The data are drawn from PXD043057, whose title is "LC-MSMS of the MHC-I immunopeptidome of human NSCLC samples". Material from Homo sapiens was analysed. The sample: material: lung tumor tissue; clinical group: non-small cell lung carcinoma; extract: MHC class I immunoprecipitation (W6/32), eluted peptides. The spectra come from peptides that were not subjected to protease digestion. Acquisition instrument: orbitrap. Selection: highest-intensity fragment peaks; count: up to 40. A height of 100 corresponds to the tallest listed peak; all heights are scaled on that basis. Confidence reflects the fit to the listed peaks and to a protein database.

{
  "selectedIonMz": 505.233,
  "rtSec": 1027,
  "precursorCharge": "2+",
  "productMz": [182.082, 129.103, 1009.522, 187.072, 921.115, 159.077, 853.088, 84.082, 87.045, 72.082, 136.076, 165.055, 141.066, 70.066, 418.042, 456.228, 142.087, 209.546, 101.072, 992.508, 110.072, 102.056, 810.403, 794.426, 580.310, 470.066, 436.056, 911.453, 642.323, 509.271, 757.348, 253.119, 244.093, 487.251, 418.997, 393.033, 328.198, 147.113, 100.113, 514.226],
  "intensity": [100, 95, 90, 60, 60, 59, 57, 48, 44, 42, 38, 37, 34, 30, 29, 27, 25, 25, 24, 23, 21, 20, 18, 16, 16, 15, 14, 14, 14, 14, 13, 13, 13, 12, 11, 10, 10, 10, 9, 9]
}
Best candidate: GEDQAKQAY - firm
Modifications: none
Elemental formula: C42H64N12O17
Monoisotopic mass: 1008.4512 Da
Intensity explained: 34%
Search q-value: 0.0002
Source protein: Heat shock protein 105 kDa (HSPH1, Q92598)
Organism: Homo sapiens
Fragment assignments: imm. K-NH3 at 84.082, imm. Q at 101.072, imm. E at 102.056, imm. Y at 136.076, a2 at 159.077, y1 at 182.082, b2 at 187.072, y2 at 253.119, internal QAK at 328.198, y4 at 509.271, y5 at 580.310, b7 at 757.348